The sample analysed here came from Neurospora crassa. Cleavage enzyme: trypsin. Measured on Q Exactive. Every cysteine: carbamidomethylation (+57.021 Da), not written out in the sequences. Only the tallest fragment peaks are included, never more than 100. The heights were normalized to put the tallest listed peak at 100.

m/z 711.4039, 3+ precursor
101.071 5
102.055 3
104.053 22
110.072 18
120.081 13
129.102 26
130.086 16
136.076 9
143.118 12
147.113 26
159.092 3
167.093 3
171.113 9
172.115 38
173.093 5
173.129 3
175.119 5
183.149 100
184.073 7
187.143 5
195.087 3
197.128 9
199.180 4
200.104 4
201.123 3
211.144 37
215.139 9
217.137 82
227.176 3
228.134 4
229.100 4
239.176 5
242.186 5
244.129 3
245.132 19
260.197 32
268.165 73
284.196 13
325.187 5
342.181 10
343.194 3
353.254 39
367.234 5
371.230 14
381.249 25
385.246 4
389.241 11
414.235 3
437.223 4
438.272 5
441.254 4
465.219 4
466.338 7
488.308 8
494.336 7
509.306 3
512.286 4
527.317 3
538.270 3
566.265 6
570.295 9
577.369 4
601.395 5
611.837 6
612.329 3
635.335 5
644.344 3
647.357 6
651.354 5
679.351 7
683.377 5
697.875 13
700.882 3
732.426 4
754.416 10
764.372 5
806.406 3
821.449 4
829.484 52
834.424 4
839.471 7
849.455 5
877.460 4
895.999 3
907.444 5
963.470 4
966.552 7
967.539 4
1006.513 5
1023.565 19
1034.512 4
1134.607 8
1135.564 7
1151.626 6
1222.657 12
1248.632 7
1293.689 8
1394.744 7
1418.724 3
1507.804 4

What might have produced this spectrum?
MLPLGILTAAQGHPMLVELK
Conf.: 99%
Close rivals: none

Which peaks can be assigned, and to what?
101.071 -> Q immonium; 102.055 -> E immonium; 104.053 -> M immonium; 110.072 -> H immonium; 129.102 -> y1-H2O; 130.086 -> y1-NH3; 143.118 -> internal LG-CO; 147.113 -> y1; 167.093 -> internal GH-CO; 171.113 -> internal LG; 173.093 -> internal TA; 183.149 -> internal LP-CO; 187.143 -> internal LT-CO; 195.087 -> internal GH; 197.128 -> internal LT-H2O; 199.180 -> internal IL-CO; 200.104 -> internal AQ; 211.144 -> internal LP; 215.139 -> internal LT; 217.137 -> a2; 227.176 -> internal IL; 229.100 -> internal PM; 242.186 -> y2-H2O; 244.129 -> internal TAA; 245.132 -> b2; 260.197 -> y2; 268.165 -> internal PLG; 284.196 -> internal LGI; 342.181 -> b3; 371.230 -> y3-H2O; 381.249 -> internal LPLG; 385.246 -> internal GILT; 389.241 -> y3; 441.254 -> internal PMLV; 488.308 -> y4; 494.336 -> internal PLGIL; 512.286 -> b5; 570.295 -> internal PMLVE; 601.395 -> y5; 611.837 -> y11++; 647.357 -> y12++; 683.377 -> internal PMLVEL; 697.875 -> y13++; 700.882 -> b14++; 732.426 -> y6; 754.416 -> y14++; 829.484 -> y7; 839.471 -> y16++; 895.999 -> y17++; 966.552 -> y8; 1023.565 -> y9; 1134.607 -> y10-NH3; 1151.626 -> y10; 1222.657 -> y11; 1293.689 -> y12; 1394.744 -> y13; 1507.804 -> y14